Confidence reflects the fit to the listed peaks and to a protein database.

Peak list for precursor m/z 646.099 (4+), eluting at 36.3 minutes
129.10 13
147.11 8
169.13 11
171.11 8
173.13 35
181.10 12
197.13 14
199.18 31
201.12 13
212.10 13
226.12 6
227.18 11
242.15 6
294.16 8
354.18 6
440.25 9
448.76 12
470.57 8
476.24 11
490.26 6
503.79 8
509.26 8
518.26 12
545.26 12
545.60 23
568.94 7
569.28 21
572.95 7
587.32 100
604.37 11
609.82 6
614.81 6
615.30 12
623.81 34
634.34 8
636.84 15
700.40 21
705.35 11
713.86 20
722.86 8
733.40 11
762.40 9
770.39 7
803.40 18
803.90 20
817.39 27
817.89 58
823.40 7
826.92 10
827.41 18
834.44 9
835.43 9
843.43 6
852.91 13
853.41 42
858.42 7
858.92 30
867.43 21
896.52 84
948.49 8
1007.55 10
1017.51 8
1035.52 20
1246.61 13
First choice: PIANHTVTNSPNPTLQPVIPGGAASK (90%)
Modifications: none | Matched intensity: 54% | Protein match: SWI/SNF chromatin-remodeling complex subunit SNF5 (SNF5, P18480) | Organism: Saccharomyces cerevisiae | Termini: one end was not made by the enzyme
Annotation: y1 147.11, y6 490.26, y7 587.32, y7^2+ 294.16, y8 700.40, y10 896.52, y10^2+ 448.76, b6 634.34, b7 733.40, b8 834.44, b9 948.49, b10 1035.52, b10^2+ 518.26, b12 1246.61, b12^2+ 623.81, b14^2+ 722.86, b16^2+ 843.43, y1-H2O 129.10, y10-NH3^2+ 440.25, y11-NH3 1007.55, y11-H2O^2+ 503.79, b10-H2O 1017.51, b10-H2O^2+ 509.26, b12-H2O^2+ 614.81, b12-NH3^2+ 615.30, b14-H2O^2+ 713.86, b15-H2O^2+ 770.39, internal PV-CO 169.13, internal TV-CO 173.13, internal PV 197.13, internal TV 201.12, internal PN 212.10, internal QP 226.12, internal LQ 242.15, internal PGGAA 354.18

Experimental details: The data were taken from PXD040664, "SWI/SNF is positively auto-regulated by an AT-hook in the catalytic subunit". The sample material stems from Saccharomyces cerevisiae. FLAG-purified SWI/SNF with 29N59 nucleosomes and Gal4-VP16, BS3 crosslinked, TCA precipitated, reduced, alkylated, trypsin digested, C18 desalted, strong cation exchange fractionated; LTQ Orbitrap Elite; pLink and Nexus crosslink search. Digestion was done with trypsin. Tandem mass spectra were obtained on LTQ Orbitrap Elite by means of HCD fragmentation.